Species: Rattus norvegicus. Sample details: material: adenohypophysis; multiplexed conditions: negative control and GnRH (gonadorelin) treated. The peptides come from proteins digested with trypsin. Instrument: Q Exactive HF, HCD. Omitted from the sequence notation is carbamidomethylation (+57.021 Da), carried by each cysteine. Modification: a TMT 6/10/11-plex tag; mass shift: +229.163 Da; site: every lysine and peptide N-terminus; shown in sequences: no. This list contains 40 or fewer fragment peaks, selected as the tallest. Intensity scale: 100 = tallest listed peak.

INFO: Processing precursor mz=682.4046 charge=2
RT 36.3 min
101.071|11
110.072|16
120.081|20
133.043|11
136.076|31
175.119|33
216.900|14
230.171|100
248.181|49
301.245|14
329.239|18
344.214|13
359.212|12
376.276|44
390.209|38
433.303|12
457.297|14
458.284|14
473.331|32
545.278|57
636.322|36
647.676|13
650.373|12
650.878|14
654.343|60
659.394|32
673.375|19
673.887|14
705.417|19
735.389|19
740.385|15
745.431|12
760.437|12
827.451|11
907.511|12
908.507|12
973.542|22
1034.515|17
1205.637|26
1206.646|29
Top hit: NLFTPQ(deam)GK, 98%
Molecular formula: C57[13C]8H104N12[15N]2O17
Matched intensity: 30%
Bond coverage: 5 of 7
From protein: Mitochondrial carnitine/acylcarnitine carrier protein (Slc25a20, P97521)
Order not shown by the fragments: P5-G7
Explained peaks:
120.08: immonium F
230.17: whole tag
344.21: b(1)
376.28: y(1)
457.30: b(2)
659.39: y(4)
673.89: precursor-NH3++
705.42: b(4)
760.44: y(5)
907.51: y(6)
908.51: y(6) 13C